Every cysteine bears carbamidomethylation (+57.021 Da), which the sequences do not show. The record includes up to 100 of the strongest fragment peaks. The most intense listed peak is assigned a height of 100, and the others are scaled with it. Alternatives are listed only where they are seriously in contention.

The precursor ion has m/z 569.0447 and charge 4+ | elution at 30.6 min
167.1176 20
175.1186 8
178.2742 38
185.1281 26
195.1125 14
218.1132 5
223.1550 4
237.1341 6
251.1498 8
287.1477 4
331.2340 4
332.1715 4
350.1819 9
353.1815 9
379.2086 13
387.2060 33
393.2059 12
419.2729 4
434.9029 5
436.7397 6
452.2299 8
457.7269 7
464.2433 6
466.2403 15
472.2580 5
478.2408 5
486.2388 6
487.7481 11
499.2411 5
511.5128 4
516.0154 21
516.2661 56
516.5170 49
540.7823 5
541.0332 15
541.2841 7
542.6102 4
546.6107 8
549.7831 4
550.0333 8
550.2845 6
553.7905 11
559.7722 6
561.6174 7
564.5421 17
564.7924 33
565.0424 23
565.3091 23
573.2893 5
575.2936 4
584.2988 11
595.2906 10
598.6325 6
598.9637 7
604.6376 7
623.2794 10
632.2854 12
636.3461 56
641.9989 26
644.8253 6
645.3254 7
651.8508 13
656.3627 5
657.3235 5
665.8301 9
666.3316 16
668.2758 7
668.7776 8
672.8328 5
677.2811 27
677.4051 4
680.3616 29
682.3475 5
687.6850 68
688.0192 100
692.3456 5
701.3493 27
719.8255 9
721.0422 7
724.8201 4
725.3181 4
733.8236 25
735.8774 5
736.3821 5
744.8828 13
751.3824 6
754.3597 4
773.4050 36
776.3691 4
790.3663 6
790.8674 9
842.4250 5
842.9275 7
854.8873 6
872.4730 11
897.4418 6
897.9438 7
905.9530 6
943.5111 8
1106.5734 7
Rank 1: (ac)-AVHLQGHEGPVYAVHAVYQR, low
Measured neutral mass: 2272.150 Da
Ion assignments: y1+ (175.1186); a2+ (185.1281); b2-H2O+ (195.1125); int(HL-CO) (223.1550); int(VH) (237.1341); int(HL) (251.1498); b3-H2O+ (332.1715); b3+ (350.1819); int(HLQ) (379.2086); y6++ (387.2060); b7++ (393.2059); y11+++ (434.9029); y7++ (436.7397); b8++ (457.7269); y3+ (466.2403); y8++ (472.2580); b9++ (486.2388); y18++++ (516.0154); y19++++ (540.7823); y14+++ (542.6102); b15+++ (546.6107); y9++ (553.7905); y15+++ (561.6174); prec-H2O++++ (564.5421); prec-NH3++++ (564.7924); prec-NH3++++ M+1 (565.0424); y4+ (565.3091); b11-H2O++ (575.2936); b11++ (584.2988); y5+ (636.3461); y17+++ (641.9989); y11++ (651.8508); b12-NH3++ (657.3235); b12++ (665.8301); y12++ (680.3616); y18+++ (687.6850); y18+++ M+1 (688.0192); b13-H2O++ (692.3456); b13++ (701.3493); y13-H2O++ (735.8774); y13-H2O++ M+1 (736.3821); y13++ (744.8828); y6+ (773.4050); y7+ (872.4730); y16-NH3++ (897.4418); y16-NH3++ M+1 (897.9438); y16++ (905.9530); y8+ (943.5111); y9+ (1106.5734)

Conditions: enzyme=trypsin. Run on Orbitrap Fusion Lumos.